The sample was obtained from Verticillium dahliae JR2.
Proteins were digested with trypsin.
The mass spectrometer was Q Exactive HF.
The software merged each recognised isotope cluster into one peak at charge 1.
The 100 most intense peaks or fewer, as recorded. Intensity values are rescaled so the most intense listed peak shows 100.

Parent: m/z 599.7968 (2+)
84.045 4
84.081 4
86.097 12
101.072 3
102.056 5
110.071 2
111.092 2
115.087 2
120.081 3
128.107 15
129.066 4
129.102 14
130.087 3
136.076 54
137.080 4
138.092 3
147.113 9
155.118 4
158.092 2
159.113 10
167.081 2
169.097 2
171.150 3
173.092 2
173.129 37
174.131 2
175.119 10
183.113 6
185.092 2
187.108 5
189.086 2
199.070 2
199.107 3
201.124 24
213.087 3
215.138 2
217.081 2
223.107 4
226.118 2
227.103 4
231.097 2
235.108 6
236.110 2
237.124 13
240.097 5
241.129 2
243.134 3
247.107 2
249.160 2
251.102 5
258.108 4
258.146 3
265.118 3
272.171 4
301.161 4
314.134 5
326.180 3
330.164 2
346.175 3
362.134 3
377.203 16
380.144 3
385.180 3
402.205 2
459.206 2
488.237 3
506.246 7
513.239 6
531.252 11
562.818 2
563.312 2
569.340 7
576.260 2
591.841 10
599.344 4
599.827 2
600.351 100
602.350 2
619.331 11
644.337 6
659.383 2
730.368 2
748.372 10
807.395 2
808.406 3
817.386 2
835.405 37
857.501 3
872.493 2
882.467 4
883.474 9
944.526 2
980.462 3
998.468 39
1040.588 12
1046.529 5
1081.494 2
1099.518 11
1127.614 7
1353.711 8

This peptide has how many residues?
Residues: 10.

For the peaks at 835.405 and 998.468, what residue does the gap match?
Gap 163.063: tyrosine (Y), residue mass 163.063.

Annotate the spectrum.
147.113 -> y1; 377.203 -> y3; 506.246 -> y4; 619.331 -> y5; 748.372 -> y6; 835.405 -> y7; 998.468 -> y8; 1099.518 -> y9; 201.124 -> b2; 129.102 -> y1-H2O; 130.087 -> y1-NH3; 258.146 -> y2-H2O; 488.237 -> y4-H2O; 301.161 -> y5-H2O 2+; 730.368 -> y6-H2O; 980.462 -> y8-H2O; 183.113 -> b2-H2O; 346.175 -> b3-H2O; 173.129 -> a2; 189.086 -> internal-SE-CO; 199.070 -> internal-SE-H2O; 213.087 -> internal-ET-H2O; 215.138 -> internal-EL-CO; 217.081 -> internal-SE; 223.107 -> internal-YS-CO; 231.097 -> internal-ET; 237.124 -> internal-TY-CO; 243.134 -> internal-EL; 247.107 -> internal-TY-H2O; 251.102 -> internal-YS; 265.118 -> internal-TY; 330.164 -> internal-SEL; 362.134 -> internal-YSE-H2O; 380.144 -> internal-YSE; 459.206 -> internal-SELE; 84.045 -> E-H2O immonium; 84.081 -> K-NH3 immonium; 86.097 -> L/I immonium; 102.056 -> E immonium; 136.076 -> Y immonium; 137.080 -> Y immonium isotope; 174.131 -> a2 isotope

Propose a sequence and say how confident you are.
- VTYSELETEK (firm, 99%)

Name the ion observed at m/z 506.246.
The signal at m/z 506.246 is annotated y4: the last 4 residues (ETEK), charge 1+.